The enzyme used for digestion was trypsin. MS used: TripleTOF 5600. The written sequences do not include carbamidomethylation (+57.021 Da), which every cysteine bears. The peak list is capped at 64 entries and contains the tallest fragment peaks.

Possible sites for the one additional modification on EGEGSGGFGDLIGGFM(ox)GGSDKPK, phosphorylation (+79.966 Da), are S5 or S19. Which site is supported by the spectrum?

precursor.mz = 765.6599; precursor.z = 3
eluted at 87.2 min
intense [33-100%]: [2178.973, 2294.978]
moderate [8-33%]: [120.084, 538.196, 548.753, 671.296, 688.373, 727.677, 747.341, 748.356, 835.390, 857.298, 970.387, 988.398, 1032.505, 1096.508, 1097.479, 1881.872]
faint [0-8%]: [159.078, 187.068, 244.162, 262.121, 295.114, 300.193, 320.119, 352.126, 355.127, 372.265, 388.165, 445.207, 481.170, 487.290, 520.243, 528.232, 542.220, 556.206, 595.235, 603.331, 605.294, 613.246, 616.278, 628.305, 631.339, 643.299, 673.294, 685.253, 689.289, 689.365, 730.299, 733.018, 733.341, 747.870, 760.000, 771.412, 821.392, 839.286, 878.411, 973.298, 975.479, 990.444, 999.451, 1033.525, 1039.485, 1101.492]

The modification is located at S5, i.e. EGEGS(ph)GGFGDLIGGFM(ox)GGSDKPK. Checked against y11²⁺ at 548.753, y7 at 688.373 and y11 at 1096.508: S5 fits, no fit for S19.

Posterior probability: 99%
Identified fragments: 244.162 y2, 372.265 y3, 487.290 y4, 631.339 y6, 688.373 y7, 835.390 y8, 1039.485 y10, 520.243 y10²⁺, 1096.508 y11, 548.753 y11²⁺, 605.294 y12²⁺, 747.870 y15²⁺, 821.392 y16²⁺, 878.411 y18²⁺, 990.444 y20²⁺, 187.068 b2, 973.298 b10, 1032.505 y11-CH4SO, 1881.872 y20-H3PO4, 355.127 b4-H2O, 556.206 b7-H3PO4, 988.398 b11-H3PO4, 1101.492 b12-H3PO4, 159.078 a2